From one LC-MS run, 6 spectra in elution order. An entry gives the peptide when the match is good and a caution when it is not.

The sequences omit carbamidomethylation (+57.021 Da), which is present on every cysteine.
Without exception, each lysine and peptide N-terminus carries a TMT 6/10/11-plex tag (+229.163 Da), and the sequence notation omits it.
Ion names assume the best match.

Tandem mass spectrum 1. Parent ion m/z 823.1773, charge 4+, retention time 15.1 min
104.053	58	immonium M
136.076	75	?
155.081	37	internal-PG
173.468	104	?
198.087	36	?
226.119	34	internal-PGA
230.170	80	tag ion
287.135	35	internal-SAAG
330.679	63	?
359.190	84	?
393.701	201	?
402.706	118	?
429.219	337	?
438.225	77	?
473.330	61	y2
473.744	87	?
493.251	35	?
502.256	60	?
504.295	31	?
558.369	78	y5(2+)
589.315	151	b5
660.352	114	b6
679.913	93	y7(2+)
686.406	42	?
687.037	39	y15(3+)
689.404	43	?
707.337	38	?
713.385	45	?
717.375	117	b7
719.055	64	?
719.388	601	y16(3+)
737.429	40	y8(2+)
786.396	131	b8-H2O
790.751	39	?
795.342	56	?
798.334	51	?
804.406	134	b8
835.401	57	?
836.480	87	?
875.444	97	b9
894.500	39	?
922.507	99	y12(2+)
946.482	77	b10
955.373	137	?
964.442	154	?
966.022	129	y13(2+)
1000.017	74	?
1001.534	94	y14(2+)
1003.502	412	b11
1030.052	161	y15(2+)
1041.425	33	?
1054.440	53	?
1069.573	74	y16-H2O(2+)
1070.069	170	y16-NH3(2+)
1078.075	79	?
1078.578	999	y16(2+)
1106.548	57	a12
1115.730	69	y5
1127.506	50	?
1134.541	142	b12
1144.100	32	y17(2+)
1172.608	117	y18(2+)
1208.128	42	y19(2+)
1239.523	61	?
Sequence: GGSSAAGSAAGMPGASGNAQN[+0.9840]QDKERPK [toss-up, 50%] / GGSSAAGSAAGMPGASGN[+0.9840]AQNQDKERPK [toss-up, 45%]
Localization is not certain.

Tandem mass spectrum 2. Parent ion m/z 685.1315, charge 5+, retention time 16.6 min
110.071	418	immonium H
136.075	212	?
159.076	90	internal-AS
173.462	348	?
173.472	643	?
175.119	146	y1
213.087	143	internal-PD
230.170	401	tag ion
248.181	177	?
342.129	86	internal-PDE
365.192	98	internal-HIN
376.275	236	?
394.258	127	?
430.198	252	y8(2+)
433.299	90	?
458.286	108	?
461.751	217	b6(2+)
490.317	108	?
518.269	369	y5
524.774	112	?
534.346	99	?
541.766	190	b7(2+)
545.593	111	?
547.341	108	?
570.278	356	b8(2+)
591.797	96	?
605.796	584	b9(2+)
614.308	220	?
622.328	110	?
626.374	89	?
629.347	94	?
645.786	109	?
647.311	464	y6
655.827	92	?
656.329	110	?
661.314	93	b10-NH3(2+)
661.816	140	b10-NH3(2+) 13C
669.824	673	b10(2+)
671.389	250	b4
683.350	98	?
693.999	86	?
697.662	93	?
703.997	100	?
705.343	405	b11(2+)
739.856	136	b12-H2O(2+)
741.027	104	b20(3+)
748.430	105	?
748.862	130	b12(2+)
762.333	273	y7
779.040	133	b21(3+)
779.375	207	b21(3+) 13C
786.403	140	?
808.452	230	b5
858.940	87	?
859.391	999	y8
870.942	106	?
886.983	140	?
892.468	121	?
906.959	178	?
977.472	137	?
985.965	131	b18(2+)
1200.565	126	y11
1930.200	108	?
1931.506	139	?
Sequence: EALQHNCGAQASSSAAASHINVQPDEGATNR isolated at M+1 [near certain, 99%]

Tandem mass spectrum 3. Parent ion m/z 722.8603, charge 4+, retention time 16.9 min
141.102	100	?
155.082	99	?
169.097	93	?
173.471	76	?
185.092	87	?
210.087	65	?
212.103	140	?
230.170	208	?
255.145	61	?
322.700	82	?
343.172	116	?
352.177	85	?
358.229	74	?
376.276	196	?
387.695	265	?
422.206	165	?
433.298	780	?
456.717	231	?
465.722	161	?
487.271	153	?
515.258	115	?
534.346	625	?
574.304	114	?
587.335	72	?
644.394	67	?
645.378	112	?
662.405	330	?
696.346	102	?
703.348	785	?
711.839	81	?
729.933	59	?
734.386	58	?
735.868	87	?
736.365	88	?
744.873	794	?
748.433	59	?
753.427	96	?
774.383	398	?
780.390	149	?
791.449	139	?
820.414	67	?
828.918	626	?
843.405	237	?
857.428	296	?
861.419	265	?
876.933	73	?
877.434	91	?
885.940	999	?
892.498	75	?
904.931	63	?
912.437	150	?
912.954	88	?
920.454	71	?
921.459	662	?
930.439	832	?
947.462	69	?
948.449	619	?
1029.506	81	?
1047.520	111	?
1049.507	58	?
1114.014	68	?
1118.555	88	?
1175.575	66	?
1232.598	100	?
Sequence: unknown

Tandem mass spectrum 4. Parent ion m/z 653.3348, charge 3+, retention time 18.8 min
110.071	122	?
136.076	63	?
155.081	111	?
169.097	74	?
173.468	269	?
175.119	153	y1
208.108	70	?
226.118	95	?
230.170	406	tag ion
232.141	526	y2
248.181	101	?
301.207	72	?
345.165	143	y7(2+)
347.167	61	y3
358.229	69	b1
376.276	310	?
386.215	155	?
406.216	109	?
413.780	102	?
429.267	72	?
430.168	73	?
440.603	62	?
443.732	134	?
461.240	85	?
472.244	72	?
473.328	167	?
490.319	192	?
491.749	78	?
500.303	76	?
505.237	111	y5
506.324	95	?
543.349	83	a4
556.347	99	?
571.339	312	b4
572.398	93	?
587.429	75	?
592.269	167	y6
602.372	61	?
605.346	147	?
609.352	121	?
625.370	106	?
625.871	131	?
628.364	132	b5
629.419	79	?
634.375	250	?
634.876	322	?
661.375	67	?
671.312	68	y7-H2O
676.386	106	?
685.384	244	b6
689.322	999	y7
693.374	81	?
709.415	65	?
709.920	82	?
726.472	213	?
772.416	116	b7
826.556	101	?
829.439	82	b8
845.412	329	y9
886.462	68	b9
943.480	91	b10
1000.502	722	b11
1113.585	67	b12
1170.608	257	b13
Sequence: QGGVGGSGGGGLGVPSGTN[+0.9840]GR [near certain, 99%]

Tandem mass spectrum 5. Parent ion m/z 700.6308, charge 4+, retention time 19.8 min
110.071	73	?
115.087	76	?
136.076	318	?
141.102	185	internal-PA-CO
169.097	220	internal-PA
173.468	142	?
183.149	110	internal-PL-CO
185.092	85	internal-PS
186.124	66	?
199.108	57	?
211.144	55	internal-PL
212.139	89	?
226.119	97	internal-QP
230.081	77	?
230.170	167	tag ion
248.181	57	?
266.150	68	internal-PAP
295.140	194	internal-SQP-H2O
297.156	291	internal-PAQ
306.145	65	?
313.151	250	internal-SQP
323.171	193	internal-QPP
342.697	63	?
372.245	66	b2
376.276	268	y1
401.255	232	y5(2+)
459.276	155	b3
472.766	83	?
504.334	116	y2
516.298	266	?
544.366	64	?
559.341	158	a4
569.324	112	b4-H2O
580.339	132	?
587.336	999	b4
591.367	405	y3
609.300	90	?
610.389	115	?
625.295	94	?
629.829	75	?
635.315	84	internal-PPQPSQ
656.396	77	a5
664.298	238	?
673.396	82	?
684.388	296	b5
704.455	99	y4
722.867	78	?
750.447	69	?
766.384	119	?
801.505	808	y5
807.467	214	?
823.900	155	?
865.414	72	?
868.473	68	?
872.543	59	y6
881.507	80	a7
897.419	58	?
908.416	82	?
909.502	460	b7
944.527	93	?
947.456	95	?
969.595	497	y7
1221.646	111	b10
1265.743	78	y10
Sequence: AASQPPQPSQPSQ[+0.9840]PAQPAPLSQK [toss-up, 45%] / AASQPPQPSQPSQPAQPAPLSQK isolated at M+1 [long shot, 30%] / AASQPPQPSQ[+0.9840]PSQPAQPAPLSQK [long shot, 10%] / AASQPPQPSQPSQPAQ[+0.9840]PAPLSQK [long shot, 5%]
The extra dalton could be deamidation or an isotope peak.

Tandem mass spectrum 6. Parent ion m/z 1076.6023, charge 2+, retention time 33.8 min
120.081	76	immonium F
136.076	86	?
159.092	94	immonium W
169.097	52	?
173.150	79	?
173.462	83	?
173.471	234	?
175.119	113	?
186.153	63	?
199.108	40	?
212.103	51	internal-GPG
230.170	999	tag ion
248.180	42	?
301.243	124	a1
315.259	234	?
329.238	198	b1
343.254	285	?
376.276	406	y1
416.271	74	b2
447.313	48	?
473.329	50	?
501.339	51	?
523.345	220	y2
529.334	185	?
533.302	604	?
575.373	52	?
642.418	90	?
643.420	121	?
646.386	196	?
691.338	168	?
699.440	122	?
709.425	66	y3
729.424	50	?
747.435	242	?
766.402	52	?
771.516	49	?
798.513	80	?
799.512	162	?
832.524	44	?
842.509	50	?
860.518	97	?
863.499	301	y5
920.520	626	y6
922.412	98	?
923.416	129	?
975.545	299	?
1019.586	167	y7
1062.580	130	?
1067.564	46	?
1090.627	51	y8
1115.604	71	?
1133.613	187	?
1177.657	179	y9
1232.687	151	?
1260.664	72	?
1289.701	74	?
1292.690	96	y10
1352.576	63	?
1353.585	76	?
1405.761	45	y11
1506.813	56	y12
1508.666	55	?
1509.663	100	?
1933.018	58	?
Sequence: VSN[+0.9840]ITIDSAVGPGWFK isolated at M+2 [likely, 75%] / VSNITIDSAVGPGWFK isolated at M+3 [long shot, 15%]
The extra dalton could be deamidation or an isotope peak.

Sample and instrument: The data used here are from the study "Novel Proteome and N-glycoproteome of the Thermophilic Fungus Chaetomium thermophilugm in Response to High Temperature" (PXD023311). Organism: Thermochaetoides thermophila. Sample details: strain: CGMCC 3.17990; material: mycelium; medium: CCM medium; time: 3 days growth; temperature: 30, 50 and 55 °C mixed in one TMT set; fraction: 2. The protease used was trypsin. Which instrument and fragmentation? Q Exactive Plus and HCD.